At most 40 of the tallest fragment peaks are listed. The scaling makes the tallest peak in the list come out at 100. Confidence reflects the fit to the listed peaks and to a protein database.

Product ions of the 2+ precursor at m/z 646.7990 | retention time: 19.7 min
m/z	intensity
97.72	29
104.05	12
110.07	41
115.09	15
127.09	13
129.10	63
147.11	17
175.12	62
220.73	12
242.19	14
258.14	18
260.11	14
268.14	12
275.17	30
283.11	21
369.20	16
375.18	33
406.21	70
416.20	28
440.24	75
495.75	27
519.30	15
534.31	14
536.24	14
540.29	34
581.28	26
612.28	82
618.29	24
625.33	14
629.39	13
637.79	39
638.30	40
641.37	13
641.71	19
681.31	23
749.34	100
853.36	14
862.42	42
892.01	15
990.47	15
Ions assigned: 175.12 (y1 +R), 440.24 (y3 +HQ), 612.28 (y5 +GD), 749.34 (y6 +H), 375.18 (y6++), 862.42 (y7 +L), 990.47 (y9 +GA), 495.75 (y9++), 581.28 (y11++ +GN), 681.31 (b7), 853.36 (b9 +GD), 637.79 (prec-H2O++), 104.05 (immonium M), 110.07 (immonium H)
Suggested sequence: MGNGALHGDHQR 99%
PTMs: none; Formula: C51H81N21O17S; Monoisotopic mass: 1291.5840 Da; Cleavages seen: 7 of 11

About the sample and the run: The sample under study is from Homo sapiens. enzyme=trypsin. Recorded with HCD fragmentation (instrument: Q Exactive).